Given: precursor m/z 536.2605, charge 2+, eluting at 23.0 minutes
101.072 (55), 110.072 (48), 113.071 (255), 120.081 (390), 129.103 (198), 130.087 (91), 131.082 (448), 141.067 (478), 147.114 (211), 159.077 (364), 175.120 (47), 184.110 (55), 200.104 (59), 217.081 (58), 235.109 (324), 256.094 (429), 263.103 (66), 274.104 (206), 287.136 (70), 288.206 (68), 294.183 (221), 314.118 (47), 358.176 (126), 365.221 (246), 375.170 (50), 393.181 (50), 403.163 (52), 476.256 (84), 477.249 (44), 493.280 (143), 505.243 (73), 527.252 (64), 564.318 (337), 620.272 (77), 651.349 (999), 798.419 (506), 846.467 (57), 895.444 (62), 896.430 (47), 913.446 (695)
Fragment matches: 147.114 = y1 | 294.183 = y2 | 365.221 = y3 | 493.280 = y4 | 564.318 = y5 | 651.349 = y6 | 798.419 = y7 | 913.446 = y8 | 159.077 = b2 | 274.104 = b3 | 129.103 = y1-H2O | 130.087 = y1-NH3 | 476.256 = y4-NH3 | 895.444 = y8-H2O | 141.067 = b2-H2O | 256.094 = b3-H2O | 403.163 = b4-H2O | 131.082 = a2 | 527.252 = precursor-H2O(2+) | 200.104 = int AQ | 217.081 = int TD | 235.109 = int FS | 263.103 = int DF | 287.136 = int SAQ | 358.176 = int SAQA | 101.072 = Q immonium | 120.081 = F immonium
Potential peptides:
- GTDFSAQAFK, probability 99%
Molecular formula: C48H70N12O16; Monoisotopic mass: 1070.5033 Da; Precursor error: +3.0 ppm; Share of listed intensity explained: 88%; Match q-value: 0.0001; Protein: ABC transporter substrate-binding protein (C3Y92_03120, A0A4P6HHN4); Position in protein: 207-216; Order not shown by the fragments: G1-T2

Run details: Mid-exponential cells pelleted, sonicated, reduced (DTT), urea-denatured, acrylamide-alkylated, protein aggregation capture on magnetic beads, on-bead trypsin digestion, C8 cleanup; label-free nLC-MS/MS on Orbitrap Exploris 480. Digested with trypsin. The instrument was Orbitrap Exploris 480, and the fragmentation method was HCD.